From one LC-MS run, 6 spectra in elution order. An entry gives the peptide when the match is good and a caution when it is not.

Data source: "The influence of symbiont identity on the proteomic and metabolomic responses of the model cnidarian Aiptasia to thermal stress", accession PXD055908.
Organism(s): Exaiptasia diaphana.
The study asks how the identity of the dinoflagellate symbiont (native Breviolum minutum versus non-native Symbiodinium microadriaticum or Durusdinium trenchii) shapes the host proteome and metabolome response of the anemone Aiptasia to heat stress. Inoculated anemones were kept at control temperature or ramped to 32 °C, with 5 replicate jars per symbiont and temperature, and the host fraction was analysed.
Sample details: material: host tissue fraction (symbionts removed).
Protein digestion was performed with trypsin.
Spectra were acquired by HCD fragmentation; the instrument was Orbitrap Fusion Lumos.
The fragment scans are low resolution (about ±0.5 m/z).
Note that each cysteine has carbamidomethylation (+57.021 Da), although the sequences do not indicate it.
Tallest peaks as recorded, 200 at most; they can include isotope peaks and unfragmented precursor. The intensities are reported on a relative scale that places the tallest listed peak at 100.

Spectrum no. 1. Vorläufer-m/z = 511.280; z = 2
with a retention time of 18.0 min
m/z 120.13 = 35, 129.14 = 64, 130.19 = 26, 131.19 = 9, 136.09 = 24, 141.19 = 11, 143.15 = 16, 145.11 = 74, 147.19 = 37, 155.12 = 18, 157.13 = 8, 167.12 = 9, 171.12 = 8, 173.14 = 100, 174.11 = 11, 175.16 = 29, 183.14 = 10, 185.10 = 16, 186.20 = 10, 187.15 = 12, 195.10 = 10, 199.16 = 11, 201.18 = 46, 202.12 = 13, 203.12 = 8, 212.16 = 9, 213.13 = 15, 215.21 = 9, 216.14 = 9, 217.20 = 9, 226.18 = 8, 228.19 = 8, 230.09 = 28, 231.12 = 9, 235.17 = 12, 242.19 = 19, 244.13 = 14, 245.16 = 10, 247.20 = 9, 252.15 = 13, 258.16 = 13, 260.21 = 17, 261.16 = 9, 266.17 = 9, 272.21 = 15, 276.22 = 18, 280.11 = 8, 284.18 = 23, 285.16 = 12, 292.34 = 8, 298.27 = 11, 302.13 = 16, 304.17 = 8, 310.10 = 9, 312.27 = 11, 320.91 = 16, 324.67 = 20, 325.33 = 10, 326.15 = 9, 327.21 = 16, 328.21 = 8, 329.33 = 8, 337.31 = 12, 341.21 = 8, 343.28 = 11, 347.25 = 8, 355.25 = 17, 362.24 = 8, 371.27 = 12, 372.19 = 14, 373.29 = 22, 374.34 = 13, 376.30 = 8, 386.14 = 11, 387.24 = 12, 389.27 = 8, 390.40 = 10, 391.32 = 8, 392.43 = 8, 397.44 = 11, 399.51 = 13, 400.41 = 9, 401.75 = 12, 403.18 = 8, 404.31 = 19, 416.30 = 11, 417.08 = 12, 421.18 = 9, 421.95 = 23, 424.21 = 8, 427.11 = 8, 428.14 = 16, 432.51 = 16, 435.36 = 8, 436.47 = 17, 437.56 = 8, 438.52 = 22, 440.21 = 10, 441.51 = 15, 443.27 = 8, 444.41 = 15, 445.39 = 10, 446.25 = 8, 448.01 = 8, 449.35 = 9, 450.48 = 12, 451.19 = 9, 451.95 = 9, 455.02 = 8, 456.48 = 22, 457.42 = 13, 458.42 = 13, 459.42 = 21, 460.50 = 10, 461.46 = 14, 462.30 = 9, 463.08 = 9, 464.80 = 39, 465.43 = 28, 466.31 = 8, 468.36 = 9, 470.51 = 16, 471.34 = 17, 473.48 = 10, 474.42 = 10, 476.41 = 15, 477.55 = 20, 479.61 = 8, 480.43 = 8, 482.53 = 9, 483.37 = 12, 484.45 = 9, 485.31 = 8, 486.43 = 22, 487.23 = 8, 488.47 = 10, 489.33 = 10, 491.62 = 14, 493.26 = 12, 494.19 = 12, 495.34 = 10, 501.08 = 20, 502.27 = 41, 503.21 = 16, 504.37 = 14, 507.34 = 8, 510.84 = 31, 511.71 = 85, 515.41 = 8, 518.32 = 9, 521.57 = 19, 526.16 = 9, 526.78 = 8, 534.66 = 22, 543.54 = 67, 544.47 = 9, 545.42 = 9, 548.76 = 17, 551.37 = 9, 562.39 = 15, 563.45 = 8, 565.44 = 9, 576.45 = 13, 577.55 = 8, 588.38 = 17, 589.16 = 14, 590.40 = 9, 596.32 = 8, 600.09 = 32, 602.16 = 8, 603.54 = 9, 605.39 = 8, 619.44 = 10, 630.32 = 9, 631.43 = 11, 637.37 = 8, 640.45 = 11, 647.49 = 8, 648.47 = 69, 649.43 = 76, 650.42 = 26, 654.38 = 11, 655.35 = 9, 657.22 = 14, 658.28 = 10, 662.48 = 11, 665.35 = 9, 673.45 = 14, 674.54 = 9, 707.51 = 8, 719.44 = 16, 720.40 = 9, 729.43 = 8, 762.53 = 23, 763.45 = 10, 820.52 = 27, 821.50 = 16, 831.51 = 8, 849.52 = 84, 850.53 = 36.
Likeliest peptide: TASLSTNSIK, 95%
Marked peaks: 147.19 (y_1); 347.25 (y_3); 562.39 (y_5); 649.43 (y_6); 762.53 (y_7); 849.52 (y_8); 173.14 (b_2); 373.29 (b_4); 129.14 (y_1-H2O); 155.12 (b_2-H2O); 242.19 (b_3-H2O); 355.25 (b_4-H2O); 145.11 (a_2); 647.49 (a_7); 260.21 (b_3 or y_2); 502.27 (precursor-H2O++); 650.42 (y_6 iso1); 763.45 (y_7 iso1); 850.53 (y_8 iso1)

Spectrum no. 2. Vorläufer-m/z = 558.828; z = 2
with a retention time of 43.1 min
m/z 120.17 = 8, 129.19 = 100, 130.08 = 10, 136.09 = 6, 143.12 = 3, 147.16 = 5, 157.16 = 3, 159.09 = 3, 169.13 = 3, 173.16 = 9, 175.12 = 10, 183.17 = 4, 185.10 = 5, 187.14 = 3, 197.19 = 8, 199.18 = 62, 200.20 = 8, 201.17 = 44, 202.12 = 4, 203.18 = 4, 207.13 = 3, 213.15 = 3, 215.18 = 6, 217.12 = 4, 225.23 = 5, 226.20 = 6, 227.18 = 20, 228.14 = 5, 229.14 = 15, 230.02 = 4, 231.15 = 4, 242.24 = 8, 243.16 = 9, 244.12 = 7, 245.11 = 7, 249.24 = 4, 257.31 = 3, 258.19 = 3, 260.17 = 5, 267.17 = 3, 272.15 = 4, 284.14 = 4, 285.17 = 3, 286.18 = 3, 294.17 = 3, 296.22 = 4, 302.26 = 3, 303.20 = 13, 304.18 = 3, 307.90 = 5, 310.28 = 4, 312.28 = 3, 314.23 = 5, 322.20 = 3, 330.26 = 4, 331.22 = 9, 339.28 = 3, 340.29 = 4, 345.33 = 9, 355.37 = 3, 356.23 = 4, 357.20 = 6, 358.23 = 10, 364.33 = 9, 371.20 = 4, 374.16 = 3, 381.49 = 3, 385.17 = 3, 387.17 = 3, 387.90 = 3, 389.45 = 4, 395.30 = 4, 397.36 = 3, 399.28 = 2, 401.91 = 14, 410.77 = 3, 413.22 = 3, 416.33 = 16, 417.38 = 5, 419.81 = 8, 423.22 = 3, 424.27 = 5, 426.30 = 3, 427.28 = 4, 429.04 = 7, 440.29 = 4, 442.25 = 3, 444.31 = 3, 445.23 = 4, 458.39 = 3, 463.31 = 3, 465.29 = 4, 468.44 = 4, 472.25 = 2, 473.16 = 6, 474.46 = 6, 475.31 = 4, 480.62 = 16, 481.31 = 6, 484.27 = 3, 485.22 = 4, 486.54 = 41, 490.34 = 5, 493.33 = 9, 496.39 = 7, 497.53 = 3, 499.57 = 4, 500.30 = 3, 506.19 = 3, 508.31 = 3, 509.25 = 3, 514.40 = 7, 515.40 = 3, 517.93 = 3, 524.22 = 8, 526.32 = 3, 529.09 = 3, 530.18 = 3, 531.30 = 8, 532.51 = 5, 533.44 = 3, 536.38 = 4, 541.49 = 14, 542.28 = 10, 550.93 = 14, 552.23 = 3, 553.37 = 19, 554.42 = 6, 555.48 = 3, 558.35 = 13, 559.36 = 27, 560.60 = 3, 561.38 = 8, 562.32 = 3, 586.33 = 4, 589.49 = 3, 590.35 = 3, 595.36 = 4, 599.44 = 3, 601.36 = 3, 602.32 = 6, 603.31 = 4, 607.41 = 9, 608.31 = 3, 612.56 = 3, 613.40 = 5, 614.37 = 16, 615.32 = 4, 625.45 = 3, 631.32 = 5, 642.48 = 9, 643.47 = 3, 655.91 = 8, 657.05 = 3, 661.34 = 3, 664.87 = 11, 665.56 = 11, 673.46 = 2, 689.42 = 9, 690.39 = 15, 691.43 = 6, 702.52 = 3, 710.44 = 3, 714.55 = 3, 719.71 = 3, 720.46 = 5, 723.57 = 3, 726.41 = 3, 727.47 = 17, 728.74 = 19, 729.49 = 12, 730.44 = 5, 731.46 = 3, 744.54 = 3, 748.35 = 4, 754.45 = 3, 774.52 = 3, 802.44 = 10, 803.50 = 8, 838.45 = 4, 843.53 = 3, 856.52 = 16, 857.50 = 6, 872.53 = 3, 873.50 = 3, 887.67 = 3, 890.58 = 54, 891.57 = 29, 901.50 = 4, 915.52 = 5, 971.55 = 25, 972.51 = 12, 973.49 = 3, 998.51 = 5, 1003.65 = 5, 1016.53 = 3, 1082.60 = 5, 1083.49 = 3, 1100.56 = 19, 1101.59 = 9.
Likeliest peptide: LISIEATELK, 99%
Marked peaks: 147.16 (y_1); 260.17 (y_2); 490.34 (y_4); 561.38 (y_5); 690.39 (y_6); 890.58 (y_8); 1003.65 (y_9); 227.18 (b_2); 314.23 (b_3); 427.28 (b_4); 129.19 (y_1-H2O); 242.24 (y_2-H2O); 243.16 (y_2-NH3); 296.22 (b_3-H2O); 199.18 (a_2); 562.32 (y_5 iso1); 691.43 (y_6 iso1); 891.57 (y_8 iso1)

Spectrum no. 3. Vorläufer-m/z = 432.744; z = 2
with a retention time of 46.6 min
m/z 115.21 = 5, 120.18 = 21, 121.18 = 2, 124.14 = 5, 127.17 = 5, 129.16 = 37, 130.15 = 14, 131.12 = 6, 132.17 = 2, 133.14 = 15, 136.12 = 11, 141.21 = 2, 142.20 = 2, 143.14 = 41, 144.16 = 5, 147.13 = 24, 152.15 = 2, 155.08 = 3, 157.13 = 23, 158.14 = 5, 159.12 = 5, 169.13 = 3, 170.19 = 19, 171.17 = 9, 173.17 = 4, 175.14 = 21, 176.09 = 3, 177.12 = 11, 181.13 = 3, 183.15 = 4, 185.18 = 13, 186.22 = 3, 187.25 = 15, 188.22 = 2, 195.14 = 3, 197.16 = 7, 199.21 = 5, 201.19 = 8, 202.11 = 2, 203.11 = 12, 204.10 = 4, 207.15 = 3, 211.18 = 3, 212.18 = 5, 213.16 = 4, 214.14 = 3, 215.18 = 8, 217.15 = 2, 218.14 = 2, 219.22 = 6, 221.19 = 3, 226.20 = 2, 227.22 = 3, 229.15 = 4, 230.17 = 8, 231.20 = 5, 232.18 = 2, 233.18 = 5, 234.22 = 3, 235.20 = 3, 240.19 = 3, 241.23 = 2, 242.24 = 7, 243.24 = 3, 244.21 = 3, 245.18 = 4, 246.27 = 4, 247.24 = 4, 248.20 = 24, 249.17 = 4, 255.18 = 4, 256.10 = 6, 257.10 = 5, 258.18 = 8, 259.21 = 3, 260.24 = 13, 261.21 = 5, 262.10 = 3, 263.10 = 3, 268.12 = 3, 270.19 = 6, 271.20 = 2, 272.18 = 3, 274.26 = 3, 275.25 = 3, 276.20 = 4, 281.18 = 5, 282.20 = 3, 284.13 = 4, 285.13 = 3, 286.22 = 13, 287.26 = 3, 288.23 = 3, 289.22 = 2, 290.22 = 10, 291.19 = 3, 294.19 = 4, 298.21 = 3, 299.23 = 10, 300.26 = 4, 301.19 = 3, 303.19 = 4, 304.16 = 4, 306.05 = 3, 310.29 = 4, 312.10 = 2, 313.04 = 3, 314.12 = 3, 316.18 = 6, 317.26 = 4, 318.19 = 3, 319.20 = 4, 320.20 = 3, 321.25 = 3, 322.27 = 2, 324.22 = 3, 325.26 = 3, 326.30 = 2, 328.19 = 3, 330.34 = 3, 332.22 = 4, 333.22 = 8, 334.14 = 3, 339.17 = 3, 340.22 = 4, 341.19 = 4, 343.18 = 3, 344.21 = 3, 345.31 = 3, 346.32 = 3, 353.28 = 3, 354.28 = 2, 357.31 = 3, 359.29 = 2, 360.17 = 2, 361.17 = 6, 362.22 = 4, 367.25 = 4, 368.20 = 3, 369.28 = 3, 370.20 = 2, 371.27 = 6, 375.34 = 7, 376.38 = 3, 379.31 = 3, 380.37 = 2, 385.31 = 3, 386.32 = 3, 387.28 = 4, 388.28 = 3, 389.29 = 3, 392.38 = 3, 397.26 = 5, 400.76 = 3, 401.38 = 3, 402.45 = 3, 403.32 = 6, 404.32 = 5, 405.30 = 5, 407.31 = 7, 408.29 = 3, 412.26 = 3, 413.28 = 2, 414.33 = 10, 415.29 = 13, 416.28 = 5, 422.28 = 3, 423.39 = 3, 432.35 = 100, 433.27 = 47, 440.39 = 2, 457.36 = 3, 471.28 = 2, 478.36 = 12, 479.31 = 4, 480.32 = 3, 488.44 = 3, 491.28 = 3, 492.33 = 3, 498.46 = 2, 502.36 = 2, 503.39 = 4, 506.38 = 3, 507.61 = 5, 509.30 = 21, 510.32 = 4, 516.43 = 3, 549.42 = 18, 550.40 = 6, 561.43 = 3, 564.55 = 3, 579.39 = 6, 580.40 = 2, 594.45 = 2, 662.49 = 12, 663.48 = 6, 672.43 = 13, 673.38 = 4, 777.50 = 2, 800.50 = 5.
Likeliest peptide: SDLAAFLK, 90%
Marked peaks: 147.13 (y_1); 260.24 (y_2); 407.31 (y_3); 478.36 (y_4); 549.42 (y_5); 662.49 (y_6); 777.50 (y_7); 203.11 (b_2); 316.18 (b_3); 387.28 (b_4); 129.16 (y_1-H2O); 242.24 (y_2-H2O); 185.18 (b_2-H2O); 298.21 (b_3-H2O); 175.14 (a_2); 120.18 (F immonium); 479.31 (y_4 iso1); 550.40 (y_5 iso1); 663.48 (y_6 iso1)

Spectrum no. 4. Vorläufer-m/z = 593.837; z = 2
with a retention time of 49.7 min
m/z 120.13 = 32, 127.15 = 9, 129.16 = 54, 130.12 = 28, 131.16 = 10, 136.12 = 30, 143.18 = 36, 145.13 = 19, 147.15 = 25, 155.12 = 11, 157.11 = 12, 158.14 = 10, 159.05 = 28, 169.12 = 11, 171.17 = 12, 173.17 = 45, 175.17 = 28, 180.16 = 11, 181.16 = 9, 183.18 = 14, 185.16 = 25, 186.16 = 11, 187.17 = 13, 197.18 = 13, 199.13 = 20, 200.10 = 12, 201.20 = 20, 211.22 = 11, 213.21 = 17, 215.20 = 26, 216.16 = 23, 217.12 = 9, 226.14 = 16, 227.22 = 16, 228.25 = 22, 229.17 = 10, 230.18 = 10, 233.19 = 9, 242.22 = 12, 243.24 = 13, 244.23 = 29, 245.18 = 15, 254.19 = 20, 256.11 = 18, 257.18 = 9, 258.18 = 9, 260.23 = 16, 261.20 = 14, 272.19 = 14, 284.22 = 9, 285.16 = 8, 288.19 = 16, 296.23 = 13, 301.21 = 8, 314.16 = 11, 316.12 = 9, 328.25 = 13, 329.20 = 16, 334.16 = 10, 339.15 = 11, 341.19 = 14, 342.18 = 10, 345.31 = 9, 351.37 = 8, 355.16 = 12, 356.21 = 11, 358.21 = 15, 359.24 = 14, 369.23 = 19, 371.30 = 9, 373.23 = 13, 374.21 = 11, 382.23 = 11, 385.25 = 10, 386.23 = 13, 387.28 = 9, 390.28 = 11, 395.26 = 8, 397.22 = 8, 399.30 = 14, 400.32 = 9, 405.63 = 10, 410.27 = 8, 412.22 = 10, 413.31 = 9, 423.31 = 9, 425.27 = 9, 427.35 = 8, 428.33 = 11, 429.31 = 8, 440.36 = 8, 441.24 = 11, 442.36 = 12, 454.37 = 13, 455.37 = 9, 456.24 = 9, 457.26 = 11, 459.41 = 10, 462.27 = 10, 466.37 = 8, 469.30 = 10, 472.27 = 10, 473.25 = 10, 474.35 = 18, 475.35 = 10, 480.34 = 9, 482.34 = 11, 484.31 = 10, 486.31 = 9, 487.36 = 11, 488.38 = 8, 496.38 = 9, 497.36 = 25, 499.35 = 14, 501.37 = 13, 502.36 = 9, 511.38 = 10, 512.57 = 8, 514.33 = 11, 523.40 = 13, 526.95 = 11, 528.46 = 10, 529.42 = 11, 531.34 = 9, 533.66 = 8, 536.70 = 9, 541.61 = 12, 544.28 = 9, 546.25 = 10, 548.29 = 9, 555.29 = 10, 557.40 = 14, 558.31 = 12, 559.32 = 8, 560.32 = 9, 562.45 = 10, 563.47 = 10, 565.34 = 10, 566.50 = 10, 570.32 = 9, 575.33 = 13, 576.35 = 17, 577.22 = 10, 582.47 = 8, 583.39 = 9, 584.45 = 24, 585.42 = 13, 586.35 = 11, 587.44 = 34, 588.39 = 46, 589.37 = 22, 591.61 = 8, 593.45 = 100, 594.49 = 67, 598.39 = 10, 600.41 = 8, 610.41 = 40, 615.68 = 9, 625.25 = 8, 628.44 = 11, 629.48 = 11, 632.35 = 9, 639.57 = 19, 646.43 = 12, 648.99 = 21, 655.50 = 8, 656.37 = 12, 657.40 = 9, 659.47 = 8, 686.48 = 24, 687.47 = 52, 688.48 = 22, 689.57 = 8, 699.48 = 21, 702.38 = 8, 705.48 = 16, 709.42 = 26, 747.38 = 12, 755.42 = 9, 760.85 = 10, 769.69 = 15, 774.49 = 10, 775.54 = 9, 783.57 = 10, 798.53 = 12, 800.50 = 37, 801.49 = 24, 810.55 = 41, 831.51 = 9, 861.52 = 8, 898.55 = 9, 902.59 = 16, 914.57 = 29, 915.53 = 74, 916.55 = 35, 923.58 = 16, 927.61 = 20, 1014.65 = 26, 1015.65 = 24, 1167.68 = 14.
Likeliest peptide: ATVDNVIDVIK, 99%
Marked peaks: 147.15 (y_1); 260.23 (y_2); 474.35 (y_4); 587.44 (y_5); 686.48 (y_6); 800.50 (y_7); 915.53 (y_8); 1014.65 (y_9); 173.17 (b_2); 272.19 (b_3); 387.28 (b_4); 501.37 (b_5); 600.41 (b_6); 927.61 (b_9); 129.16 (y_1-H2O); 242.22 (y_2-H2O); 155.12 (b_2-H2O); 254.19 (b_3-H2O); 369.23 (b_4-H2O); 145.13 (a_2); 244.23 (a_3); 801.49 (y_7 iso1); 916.55 (y_8 iso1)

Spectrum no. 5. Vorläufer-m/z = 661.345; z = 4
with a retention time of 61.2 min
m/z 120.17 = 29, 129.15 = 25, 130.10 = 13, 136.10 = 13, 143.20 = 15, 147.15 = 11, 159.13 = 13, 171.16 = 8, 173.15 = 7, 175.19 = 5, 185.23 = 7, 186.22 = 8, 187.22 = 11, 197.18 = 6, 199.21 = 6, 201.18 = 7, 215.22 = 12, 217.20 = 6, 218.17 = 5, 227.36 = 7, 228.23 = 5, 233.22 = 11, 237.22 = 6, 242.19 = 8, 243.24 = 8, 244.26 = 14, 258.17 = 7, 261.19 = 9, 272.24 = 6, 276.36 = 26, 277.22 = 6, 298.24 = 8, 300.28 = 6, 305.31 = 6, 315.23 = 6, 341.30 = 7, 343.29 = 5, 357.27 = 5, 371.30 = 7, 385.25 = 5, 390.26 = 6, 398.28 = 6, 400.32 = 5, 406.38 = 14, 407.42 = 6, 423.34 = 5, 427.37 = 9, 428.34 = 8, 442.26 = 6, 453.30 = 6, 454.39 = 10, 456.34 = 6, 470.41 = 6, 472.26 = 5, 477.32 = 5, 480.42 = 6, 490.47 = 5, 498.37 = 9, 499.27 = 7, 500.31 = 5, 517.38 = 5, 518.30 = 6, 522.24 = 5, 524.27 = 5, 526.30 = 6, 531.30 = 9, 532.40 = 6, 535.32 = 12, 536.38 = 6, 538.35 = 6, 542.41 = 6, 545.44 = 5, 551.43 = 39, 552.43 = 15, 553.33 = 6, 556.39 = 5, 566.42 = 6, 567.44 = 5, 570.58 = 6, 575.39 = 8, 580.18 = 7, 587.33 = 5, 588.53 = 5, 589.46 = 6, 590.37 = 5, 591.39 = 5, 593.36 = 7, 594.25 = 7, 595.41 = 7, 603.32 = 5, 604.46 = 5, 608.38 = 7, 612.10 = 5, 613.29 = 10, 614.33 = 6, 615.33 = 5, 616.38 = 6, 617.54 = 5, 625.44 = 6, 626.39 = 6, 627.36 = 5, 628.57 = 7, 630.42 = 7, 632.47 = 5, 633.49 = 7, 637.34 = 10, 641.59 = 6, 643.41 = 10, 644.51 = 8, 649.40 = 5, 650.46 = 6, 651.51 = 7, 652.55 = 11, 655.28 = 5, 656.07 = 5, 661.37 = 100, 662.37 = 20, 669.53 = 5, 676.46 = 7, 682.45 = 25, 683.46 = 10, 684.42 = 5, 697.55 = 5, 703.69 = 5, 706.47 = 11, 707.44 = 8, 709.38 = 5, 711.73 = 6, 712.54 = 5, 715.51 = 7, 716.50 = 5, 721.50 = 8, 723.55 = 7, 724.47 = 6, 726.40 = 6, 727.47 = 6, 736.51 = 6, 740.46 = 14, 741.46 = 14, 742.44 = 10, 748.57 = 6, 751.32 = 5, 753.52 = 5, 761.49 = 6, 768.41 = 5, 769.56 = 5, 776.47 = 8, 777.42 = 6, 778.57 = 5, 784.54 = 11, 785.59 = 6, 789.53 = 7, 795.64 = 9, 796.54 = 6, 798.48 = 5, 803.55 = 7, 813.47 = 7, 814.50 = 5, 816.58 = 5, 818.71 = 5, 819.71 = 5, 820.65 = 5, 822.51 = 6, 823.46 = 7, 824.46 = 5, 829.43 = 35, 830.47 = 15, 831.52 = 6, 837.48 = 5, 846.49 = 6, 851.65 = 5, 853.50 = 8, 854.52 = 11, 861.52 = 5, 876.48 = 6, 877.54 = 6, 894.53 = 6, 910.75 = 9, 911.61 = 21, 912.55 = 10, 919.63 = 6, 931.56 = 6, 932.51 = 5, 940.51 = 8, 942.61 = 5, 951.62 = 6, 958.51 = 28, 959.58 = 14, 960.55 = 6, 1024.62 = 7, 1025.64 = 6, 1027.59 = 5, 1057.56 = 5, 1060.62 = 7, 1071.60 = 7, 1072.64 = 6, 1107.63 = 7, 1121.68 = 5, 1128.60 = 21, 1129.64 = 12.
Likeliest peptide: DTVYKVPANDKEALASSLM[Oxidation]GIFEK, 90%
Marked peaks: 147.15 (y_1); 276.36 (y_2); 423.34 (y_3); 593.36 (y_5); 740.46 (y_6); 853.50 (y_7); 940.51 (y_8); 1027.59 (y_9); 129.15 (y_1-H2O); 706.47 (b_6 or y_13++); 120.17 (F immonium); 136.10 (Y immonium)

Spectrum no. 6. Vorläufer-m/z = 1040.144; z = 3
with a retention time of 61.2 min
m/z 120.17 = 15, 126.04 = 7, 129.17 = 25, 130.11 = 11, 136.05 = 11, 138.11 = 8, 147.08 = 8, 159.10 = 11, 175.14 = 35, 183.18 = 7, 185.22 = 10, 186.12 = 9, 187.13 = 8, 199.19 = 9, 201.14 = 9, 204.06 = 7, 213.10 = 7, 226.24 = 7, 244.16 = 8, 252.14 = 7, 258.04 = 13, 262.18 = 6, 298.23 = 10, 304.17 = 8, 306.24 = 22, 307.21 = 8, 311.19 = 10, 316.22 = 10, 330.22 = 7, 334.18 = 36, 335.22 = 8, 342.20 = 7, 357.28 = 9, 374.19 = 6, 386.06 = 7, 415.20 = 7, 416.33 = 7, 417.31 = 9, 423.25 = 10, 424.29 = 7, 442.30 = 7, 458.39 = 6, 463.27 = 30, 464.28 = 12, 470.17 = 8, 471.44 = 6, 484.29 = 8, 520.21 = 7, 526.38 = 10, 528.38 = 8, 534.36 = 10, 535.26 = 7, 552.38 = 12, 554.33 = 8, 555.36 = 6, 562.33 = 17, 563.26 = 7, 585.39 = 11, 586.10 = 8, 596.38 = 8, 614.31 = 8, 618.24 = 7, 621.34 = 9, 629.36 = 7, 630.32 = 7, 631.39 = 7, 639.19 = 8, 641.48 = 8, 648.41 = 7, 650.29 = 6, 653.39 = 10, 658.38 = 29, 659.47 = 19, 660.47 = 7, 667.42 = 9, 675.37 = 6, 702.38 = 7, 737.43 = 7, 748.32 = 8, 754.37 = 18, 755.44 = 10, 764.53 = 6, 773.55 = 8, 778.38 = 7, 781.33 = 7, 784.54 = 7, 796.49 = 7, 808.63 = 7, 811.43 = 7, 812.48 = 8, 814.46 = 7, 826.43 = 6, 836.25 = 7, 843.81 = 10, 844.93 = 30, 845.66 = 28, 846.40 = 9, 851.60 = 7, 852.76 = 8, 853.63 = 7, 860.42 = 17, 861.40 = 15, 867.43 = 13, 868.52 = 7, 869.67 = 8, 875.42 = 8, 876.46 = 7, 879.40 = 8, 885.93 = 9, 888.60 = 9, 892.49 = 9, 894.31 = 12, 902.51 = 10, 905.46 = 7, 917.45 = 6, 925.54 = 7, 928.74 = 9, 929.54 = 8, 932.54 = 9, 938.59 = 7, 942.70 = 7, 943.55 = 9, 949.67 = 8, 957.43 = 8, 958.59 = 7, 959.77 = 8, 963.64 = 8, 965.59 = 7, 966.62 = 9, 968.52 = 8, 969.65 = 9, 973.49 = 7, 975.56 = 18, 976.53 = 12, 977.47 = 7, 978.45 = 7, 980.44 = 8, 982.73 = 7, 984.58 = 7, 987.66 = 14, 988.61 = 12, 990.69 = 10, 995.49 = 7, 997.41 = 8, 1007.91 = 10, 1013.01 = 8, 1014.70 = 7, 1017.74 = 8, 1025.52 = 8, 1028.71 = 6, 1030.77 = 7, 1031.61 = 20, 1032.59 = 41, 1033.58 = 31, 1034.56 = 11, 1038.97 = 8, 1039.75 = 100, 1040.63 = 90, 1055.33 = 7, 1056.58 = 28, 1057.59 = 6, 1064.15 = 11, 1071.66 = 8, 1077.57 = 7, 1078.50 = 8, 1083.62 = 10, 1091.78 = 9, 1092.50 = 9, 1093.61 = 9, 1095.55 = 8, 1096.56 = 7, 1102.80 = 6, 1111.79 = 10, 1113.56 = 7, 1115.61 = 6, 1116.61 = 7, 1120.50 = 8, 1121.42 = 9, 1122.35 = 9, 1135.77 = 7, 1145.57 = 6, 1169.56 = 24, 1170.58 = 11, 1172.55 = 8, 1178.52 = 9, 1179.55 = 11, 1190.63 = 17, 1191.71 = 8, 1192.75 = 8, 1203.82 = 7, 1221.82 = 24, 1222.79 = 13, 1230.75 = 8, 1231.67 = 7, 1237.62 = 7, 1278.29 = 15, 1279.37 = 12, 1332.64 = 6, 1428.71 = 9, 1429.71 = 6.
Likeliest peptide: unidentified